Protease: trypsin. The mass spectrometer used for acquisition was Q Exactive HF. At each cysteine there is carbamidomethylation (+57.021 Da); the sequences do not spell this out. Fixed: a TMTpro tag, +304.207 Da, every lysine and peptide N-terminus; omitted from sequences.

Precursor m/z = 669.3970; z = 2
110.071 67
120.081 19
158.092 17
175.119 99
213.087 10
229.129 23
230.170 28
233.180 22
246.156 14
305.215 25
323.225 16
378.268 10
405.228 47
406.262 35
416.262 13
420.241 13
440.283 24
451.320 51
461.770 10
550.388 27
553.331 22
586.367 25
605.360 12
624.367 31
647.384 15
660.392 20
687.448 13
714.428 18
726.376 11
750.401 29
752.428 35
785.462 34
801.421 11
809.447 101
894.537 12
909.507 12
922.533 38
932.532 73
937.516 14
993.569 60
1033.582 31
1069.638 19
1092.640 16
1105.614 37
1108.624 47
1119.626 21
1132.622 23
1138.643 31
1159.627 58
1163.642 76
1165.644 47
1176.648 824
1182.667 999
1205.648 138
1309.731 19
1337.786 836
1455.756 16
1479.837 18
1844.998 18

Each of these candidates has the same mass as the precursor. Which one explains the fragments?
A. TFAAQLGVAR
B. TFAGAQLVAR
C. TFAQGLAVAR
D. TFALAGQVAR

The answer is TFAQGLAVAR, option C.

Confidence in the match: 0.99
Peak labels: 120.081 F immonium, 158.092 y1-17, 175.119 y1, 229.129 y2-17, 246.156 y2, 305.215 intact tag, 378.268 a1, 406.262 b1, 416.262 y4, 553.331 b2, 586.367 y6, 624.367 b3, 660.392 parent-18^2, 714.428 y7, 752.428 b4, 785.462 y8, 809.447 b5, 894.537 a6, 922.533 b6, 932.532 y9, 993.569 b7, 1092.640 b8, 1337.786 parent